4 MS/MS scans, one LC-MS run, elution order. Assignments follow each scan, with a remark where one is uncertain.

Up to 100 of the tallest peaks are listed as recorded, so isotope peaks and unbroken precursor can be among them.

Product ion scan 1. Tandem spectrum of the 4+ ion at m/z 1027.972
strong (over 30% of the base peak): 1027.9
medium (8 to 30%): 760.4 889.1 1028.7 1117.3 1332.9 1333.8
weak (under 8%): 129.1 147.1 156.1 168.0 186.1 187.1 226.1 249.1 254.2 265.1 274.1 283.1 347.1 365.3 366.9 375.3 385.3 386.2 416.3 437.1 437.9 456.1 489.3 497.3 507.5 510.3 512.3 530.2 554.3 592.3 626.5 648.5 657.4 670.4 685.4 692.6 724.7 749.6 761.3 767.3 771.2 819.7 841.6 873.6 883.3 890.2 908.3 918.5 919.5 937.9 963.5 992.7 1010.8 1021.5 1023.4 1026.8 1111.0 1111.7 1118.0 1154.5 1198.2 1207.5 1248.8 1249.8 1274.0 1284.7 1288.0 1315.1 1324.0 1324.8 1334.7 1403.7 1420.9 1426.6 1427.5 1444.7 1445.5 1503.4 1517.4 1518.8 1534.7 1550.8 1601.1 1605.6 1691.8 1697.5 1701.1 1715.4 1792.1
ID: unknown
Measured neutral mass: 4107.859 Da

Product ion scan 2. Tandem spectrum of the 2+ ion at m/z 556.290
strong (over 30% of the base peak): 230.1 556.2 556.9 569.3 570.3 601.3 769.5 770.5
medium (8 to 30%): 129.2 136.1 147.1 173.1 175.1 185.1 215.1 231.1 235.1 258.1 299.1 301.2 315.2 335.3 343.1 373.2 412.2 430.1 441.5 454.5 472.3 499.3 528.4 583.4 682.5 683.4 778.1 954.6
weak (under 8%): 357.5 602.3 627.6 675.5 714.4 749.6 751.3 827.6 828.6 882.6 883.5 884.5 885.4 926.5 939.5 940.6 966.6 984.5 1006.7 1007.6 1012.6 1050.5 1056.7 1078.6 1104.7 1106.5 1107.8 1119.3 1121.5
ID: ATGLAPEEPGR(me) - 0.45; ATGLAPEE(me)PGR - 0.25; another sequence or form - 0.30
Measured neutral mass: 1110.565 Da
Fragment matches for the first candidate: 472.3 (y4) | 601.3 (y5) | 301.2 (y5^2) | 769.5 (y7) | 882.6 (y8) | 939.5 (y9) | 173.1 (b2) | 230.1 (b3) | 583.4 (y5-H2O) | 315.2 (a4) | 343.1 (b4 or y3) | 602.3 (y5+i) | 770.5 (y7+i) | 883.5 (y8+i) | 940.6 (y9+i)

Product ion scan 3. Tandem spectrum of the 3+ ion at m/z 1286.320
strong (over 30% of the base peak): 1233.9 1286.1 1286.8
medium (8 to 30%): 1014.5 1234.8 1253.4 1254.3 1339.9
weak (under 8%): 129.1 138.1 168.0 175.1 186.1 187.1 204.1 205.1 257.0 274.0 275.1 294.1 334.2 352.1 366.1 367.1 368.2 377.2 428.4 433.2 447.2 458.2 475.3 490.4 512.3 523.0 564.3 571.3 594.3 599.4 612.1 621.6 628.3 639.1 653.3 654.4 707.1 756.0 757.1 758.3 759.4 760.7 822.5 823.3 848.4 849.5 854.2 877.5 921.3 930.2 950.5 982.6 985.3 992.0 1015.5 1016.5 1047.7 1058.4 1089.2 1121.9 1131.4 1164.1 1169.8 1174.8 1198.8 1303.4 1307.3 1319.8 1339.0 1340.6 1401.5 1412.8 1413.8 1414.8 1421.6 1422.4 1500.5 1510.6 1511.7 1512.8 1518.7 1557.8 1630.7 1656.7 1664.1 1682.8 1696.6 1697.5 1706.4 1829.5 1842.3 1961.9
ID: no peptide assigned
Measured neutral mass: 3855.938 Da

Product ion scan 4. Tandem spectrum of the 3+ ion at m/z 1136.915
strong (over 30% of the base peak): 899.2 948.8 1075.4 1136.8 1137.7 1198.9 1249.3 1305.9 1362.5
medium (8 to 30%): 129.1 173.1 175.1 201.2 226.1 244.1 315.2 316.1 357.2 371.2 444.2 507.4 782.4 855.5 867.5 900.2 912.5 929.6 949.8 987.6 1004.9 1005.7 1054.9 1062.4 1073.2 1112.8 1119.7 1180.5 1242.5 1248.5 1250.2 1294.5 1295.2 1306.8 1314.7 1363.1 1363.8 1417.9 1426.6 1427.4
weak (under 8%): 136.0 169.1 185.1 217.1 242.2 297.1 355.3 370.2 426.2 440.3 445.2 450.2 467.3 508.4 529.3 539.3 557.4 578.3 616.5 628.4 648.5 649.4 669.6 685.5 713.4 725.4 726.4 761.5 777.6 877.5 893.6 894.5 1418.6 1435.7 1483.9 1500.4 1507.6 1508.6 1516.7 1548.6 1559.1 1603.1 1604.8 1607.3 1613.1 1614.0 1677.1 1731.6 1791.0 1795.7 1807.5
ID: TVNELQNLTSAEVIVPRDQTPDENEEVIVR via the M+1 peak - 0.90
Modifications: none; Measured neutral mass: 3407.723 Da (M+1 peak)
Fragment matches: 175.1 (y1) | 987.6 (y8) | 899.2 (y15^2) | 948.8 (y16^2) | 1004.9 (y17^2) | 1248.5 (y22^2) | 1362.5 (y24^2) | 1426.6 (y25^2) | 201.2 (b2) | 315.2 (b3) | 444.2 (b4) | 557.4 (b5) | 685.5 (b6) | 912.5 (b8) | 507.4 (b9^2) | 370.2 (y3-NH3) | 297.1 (b3-H2O) | 426.2 (b4-H2O) | 539.3 (b5-H2O) | 782.4 (b7-NH3) | 173.1 (a2) | 529.3 (a5) | 1054.9 (y18^2 or b19^2) | 445.2 (b4+i)

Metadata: The sample was sourced from Mus musculus. The sample: strain: TX1072 female embryonic stem cell line or derived clone; material: embryonic stem cell nuclear extract; extract: anti-FLAG immunoprecipitation, on-bead digest. The proteins had been digested by trypsin. Precursors were fragmented using HCD; instrument: Orbitrap Fusion. Fragment masses are of low resolution, good to about 0.5 m/z.